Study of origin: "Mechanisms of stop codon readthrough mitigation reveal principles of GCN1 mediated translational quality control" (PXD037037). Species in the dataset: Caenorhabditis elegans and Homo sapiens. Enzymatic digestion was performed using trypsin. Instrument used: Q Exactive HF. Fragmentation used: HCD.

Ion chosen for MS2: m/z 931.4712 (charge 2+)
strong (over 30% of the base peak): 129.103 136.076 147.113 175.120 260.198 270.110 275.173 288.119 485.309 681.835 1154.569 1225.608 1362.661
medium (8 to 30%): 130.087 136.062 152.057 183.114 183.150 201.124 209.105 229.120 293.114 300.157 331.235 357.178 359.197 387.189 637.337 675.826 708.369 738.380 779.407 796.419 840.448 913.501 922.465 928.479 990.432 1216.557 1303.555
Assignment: ESAVLHAAQDSATSYAIK
Posterior probability: 99%
Could also be: none
Modifications: none | Chemical formula: C80H128N22O29 | Monoisotopic mass: 1860.9218 Da | Precursor error: +3.3 ppm | Cleavages seen: 10 of 17 | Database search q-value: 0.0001 | Protein match: Serine/threonine-protein kinase RIO3 (riok-3, P34649) | Taxon: Caenorhabditis elegans | Stretches of unproven order: E1-A3, Q9-D10, S11-Y15
Marked peaks:
y1-H2O	129.103
y1-NH3	130.087
imm(Y)	136.076
y1	147.113
internal HA	209.105
y2	260.198
b3-H2O	270.110
b3	288.119
y3	331.235
b4	387.189
b6	637.337
b14-H2O^2+	675.826
y13^2+	681.835
b7	708.369
y14^2+	738.380
b8	779.407
y8	840.448
precursor-H2O^2+	922.465
y11	1154.569
y12	1225.608
y13	1362.661